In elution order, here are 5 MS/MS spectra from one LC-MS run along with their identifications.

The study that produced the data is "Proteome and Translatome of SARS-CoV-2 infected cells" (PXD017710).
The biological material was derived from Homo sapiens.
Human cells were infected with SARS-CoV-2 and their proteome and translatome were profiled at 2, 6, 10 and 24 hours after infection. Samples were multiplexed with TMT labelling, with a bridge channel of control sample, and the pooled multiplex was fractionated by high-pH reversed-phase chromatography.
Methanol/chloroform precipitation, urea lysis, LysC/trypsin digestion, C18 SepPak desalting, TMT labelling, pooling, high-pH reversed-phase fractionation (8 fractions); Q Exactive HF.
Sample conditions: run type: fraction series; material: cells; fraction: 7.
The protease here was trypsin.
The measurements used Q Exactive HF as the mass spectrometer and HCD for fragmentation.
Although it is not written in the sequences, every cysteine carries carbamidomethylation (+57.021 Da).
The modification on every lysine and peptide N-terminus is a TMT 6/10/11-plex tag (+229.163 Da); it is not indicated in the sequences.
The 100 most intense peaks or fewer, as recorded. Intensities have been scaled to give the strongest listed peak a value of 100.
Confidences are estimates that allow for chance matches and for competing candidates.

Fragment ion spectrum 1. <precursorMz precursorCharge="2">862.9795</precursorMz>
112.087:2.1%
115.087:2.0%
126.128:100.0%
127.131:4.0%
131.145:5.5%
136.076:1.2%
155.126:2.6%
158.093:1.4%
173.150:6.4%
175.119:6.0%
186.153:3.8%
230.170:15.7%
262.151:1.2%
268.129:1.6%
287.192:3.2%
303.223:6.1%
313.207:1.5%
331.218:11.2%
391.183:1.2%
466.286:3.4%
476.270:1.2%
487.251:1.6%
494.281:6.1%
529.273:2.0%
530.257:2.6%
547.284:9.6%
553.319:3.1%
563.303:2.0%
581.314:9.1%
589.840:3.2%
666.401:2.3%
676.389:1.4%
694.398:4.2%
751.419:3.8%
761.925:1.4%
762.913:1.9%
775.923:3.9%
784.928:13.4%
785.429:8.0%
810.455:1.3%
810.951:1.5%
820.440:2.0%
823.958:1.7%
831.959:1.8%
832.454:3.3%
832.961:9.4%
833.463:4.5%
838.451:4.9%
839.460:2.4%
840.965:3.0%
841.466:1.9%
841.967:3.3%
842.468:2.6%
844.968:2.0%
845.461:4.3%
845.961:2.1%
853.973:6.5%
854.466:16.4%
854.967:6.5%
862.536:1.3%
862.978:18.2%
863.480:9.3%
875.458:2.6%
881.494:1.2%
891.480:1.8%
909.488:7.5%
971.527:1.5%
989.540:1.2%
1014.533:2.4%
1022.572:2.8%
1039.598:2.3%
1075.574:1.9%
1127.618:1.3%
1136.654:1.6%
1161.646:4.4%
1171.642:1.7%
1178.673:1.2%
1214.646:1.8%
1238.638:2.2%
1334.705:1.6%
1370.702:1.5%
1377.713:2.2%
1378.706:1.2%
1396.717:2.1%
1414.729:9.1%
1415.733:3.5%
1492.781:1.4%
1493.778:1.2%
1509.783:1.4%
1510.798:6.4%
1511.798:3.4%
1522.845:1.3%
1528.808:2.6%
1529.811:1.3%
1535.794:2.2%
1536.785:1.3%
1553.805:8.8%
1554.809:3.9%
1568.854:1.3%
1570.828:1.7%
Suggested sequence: TYSLGSALRPSTSR, 99%
Protein match: Vimentin (VIM, P08670)
Organism: Homo sapiens
Neutral mass: 1723.944 Da
Interpreted peaks: reporter 126.128, precursor^2+ 862.978, precursor-17^2+ 854.466, intact tag 230.170, b1 331.218, y5 547.284, precursor^2+ isotope 863.480, b3 581.314, b7 909.488, precursor-17^2+ isotope 854.967, precursor-18^2+ 853.973, a1 303.223, b2 494.281, y1 175.119, reporter 131.145, b6 838.451, b9-17 1161.646, b4 694.398, reporter 127.131, b13^2+ 775.923, b5 751.419, a2 466.286, b9^2+ 589.840, a3 553.319, b8 1022.572, y5-17 530.257, b6 isotope 839.460, y10-17 1014.533, a4 666.401, y13-17 1377.713, immonium R-17 112.087, b3-18 563.303, b6-18 820.440, y5-18 529.273, y12-17 1214.646, b7-18 891.480, b4-18 676.389, y1-17 158.093, a6 810.455, y11-17 1127.618, b9 1178.673, y13-17 isotope 1378.706, immonium Y 136.076, y2 262.151, a7 881.494, b2-18 476.270

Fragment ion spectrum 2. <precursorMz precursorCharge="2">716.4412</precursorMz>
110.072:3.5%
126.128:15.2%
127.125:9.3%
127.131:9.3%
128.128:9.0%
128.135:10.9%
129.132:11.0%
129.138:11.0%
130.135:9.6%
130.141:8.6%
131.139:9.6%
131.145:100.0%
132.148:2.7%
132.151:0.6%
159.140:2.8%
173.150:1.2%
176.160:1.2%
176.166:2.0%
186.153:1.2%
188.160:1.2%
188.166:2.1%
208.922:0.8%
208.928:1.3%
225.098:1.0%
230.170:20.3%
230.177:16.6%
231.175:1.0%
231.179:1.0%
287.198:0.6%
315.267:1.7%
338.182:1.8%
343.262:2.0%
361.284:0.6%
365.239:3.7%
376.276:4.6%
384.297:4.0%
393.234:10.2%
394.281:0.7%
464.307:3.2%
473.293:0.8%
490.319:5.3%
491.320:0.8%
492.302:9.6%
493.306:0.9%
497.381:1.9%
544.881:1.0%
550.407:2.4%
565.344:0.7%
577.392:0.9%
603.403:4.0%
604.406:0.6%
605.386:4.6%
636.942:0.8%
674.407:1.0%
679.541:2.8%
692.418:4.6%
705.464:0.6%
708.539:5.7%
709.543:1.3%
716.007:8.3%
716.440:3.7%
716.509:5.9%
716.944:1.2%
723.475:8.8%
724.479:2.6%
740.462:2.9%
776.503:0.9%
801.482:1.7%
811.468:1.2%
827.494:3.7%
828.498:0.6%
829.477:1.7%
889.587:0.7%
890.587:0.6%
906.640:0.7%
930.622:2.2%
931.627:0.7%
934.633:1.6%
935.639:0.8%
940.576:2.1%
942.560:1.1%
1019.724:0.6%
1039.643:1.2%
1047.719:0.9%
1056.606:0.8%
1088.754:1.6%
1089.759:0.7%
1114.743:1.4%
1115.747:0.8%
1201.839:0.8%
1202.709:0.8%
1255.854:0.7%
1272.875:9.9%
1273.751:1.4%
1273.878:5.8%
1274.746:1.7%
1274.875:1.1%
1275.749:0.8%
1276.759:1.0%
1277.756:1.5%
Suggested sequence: YVISHLNK, 99%
Protein match: Rho GTPase-activating protein 35 (ARHGAP35, Q9NRY4)
Organism: Homo sapiens
Neutral mass: 1430.868 Da
Interpreted peaks: reporter 131.145, intact tag 230.170, reporter 126.128, reporter 129.138, reporter 129.132, reporter 128.135, b1 393.234, reporter 130.135, b2 492.302, reporter 131.139, reporter 127.131, reporter 127.125, reporter 128.128, reporter 130.141, y2 490.319, y1 376.276, b3 605.386, b4 692.418, y3 603.403, y5 827.494, a1 365.239, precursor^2+ 716.440, immonium H 110.072, a2 464.307, y4 740.462, reporter isotope 132.148, y6 940.576, internal ISH 338.182, b5 829.477, a5 801.482, b5-18 811.468, y7 1039.643, precursor^2+ isotope 716.944, b6 942.560, intact tag isotope 231.175, b4-18 674.407, a3 577.392, b2 isotope 493.306, y2 isotope 491.320, b7 1056.606, y2-17 473.293, y5 isotope 828.498, y3 isotope 604.406

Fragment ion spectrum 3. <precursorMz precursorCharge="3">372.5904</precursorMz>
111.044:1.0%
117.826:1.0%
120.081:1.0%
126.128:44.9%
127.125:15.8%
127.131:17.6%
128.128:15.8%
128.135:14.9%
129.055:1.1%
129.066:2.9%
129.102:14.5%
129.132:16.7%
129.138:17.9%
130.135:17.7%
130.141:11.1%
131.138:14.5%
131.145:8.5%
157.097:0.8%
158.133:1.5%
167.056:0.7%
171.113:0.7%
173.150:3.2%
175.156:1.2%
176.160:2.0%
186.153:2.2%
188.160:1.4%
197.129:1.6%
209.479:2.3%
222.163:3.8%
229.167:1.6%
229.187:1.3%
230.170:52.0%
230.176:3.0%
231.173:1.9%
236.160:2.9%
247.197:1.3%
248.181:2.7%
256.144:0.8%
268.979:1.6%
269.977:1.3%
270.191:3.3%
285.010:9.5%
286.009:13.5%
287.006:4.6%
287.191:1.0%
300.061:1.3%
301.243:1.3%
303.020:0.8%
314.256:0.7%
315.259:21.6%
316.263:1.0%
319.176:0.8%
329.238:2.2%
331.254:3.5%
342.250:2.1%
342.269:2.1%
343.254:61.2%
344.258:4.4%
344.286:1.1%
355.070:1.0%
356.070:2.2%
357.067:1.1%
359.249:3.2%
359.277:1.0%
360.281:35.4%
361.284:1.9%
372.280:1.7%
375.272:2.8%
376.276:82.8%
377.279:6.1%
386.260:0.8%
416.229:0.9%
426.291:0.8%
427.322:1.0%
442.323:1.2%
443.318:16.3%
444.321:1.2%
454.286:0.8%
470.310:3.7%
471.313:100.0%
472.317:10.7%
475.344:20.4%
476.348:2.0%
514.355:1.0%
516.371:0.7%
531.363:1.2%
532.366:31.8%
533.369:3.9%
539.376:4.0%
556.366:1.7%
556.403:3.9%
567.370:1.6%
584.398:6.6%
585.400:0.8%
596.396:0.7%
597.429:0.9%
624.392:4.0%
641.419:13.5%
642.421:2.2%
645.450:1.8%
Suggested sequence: IGALGVK, 99%
Protein match: Uncharacterized protein KIAA1755 (KIAA1755, Q5JYT7)
Organism: Homo sapiens
Neutral mass: 1114.749 Da
Interpreted peaks: b3 471.313, y1 376.276, b1 343.254, intact tag 230.170, reporter 126.128, y3 532.366, a1 315.259, y2 475.344, reporter 129.138, reporter 130.135, reporter 127.131, reporter 129.132, a3 443.318, reporter 127.125, reporter 128.128, reporter 128.135, internal GV-28 129.102, reporter 131.138, b5 641.419, reporter 130.141, b3 isotope 472.317, reporter 131.145, b4 584.398, y1 isotope 377.279, b1 isotope 344.258, y3 isotope 533.369, a4 556.403, y1-17 359.249, internal GA 129.066, b5 isotope 642.421, y2 isotope 476.348, intact tag isotope 231.173, y4 645.450, a3 isotope 444.321, y3-18 514.355, a1 isotope 316.263, internal GV 157.097, b4 isotope 585.400, internal LG 171.113

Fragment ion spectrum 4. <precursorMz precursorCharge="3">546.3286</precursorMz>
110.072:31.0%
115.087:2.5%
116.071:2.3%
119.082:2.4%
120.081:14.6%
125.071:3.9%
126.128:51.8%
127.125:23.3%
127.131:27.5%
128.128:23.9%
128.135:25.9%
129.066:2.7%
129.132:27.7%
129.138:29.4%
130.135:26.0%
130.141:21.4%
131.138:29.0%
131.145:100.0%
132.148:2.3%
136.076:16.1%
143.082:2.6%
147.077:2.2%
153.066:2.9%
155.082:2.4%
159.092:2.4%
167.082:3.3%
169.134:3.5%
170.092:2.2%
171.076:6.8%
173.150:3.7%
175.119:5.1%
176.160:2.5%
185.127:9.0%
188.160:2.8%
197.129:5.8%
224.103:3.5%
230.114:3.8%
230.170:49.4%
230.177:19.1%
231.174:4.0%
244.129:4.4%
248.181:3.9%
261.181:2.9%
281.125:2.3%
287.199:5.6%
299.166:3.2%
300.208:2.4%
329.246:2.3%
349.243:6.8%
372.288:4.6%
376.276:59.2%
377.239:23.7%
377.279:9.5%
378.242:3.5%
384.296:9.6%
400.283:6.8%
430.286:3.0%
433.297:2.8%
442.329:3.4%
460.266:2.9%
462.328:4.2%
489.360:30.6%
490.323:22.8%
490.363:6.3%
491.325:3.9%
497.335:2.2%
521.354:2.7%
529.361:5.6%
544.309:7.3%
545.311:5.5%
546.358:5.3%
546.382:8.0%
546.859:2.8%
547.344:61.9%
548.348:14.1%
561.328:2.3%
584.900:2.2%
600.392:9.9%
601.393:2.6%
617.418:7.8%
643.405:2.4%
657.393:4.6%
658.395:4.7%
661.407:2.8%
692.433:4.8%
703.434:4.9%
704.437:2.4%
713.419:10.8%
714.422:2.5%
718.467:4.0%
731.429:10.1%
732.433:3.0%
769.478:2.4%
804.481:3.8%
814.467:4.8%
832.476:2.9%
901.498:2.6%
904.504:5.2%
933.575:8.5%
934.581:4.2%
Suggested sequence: FLGPSTSTQIK, 99%
Protein match: BTB/POZ domain-containing protein KCTD18 (KCTD18, Q6PI47)
Organism: Homo sapiens
Neutral mass: 1635.964 Da
Interpreted peaks: reporter 131.145, y1 376.276, reporter 126.128, intact tag 230.170, y2 489.360, reporter 129.138, reporter 131.138, reporter 129.132, reporter 127.131, reporter 130.135, reporter 128.135, reporter 128.128, b1 377.239, reporter 127.125, b2 490.323, reporter 130.141, immonium F 120.081, b5-18 713.419, b5 731.429, y3-17 600.392, y1 isotope 377.279, y3 617.418, a1 349.243, y2 isotope 490.363, a5 703.434, b6-18 814.467, a2 462.328, y4 718.467, intact tag isotope 231.174, b2 isotope 491.325, a6 804.481, b1 isotope 378.242, b5 isotope 732.433, b6 832.476, b7-18 901.498, y3-17 isotope 601.393, b5-18 isotope 714.422, a5 isotope 704.437, reporter isotope 132.148

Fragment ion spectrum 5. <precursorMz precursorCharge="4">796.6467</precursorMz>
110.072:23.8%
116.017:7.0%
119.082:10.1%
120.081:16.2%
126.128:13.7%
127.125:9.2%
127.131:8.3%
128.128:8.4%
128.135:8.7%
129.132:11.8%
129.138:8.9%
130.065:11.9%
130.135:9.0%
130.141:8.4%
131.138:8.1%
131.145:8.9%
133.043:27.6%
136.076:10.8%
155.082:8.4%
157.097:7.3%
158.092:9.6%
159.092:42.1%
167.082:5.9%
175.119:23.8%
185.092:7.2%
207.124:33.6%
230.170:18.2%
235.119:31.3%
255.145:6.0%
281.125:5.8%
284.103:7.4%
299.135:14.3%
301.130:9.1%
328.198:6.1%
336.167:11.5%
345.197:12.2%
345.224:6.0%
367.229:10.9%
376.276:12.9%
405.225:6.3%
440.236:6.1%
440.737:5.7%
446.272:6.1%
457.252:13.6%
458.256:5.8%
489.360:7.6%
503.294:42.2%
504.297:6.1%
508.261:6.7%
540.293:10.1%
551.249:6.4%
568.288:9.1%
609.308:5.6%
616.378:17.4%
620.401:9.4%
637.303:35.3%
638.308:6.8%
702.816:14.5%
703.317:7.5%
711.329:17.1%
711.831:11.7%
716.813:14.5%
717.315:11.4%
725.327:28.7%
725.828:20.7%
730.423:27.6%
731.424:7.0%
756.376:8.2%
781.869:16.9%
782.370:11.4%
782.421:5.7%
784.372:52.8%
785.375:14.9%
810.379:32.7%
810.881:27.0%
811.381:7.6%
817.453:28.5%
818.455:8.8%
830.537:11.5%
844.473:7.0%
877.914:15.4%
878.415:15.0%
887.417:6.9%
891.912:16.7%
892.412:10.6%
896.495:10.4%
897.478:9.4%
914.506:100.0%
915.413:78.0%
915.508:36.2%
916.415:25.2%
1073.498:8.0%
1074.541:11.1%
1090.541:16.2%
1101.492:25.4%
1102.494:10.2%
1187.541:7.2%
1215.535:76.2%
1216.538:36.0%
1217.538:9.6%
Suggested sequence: DYEFMWNPHLGYILTCPSNLGTGLR, 99%
Protein match: Creatine kinase B-type (CKB, P12277)
Organism: Homo sapiens
Neutral mass: 3182.558 Da
Interpreted peaks: y9 914.506, b5 915.413, b7 1215.535, b4 784.372, y5 503.294, immonium W 159.092, y9 isotope 915.508, b7 isotope 1216.538, b3 637.303, internal PH-28 207.124, b11^2+ 810.379, internal PH 235.119, b9^2+ 725.327, y8 817.453, y7 730.423, immonium C(cam) 133.043, b11^2+ isotope 810.881, b6 1101.492, b5 isotope 916.415, y1 175.119, immonium H 110.072, b9^2+ isotope 725.828, intact tag 230.170, y6 616.378, b10^2+ 781.869, b12^2+ 891.912, immonium F 120.081, b4 isotope 785.375, b9-17^2+ 716.813, internal PSN 299.135, reporter 126.128, b1 345.197, reporter 129.132, b9-17^2+ isotope 717.315, b10^2+ isotope 782.370, y10 1074.541, immonium Y 136.076, b12^2+ isotope 892.412, y9-18 896.495, b6 isotope 1102.494, y1-17 158.092, b7 2nd isotope 1217.538, y9-17 897.478, reporter 127.125, internal WN 301.130, internal PHLGY 568.288, reporter 130.135, reporter 129.138, reporter 131.145, y8 isotope 818.455, reporter 128.135, reporter 130.141, reporter 128.128, reporter 127.131, a4 756.376, reporter 131.138, a6 1073.498, b11^2+ 2nd isotope 811.381, internal PS-28 157.097, internal PS 185.092, a7 1187.541, y7 isotope 731.424, a5 887.417, b3 isotope 638.308, b2 508.261, internal PHLG 405.225, y3-17 328.198, y4 446.272, y5 isotope 504.297, y3 345.224, internal PS-18 167.082, internal PSN-18 281.125, a3 609.308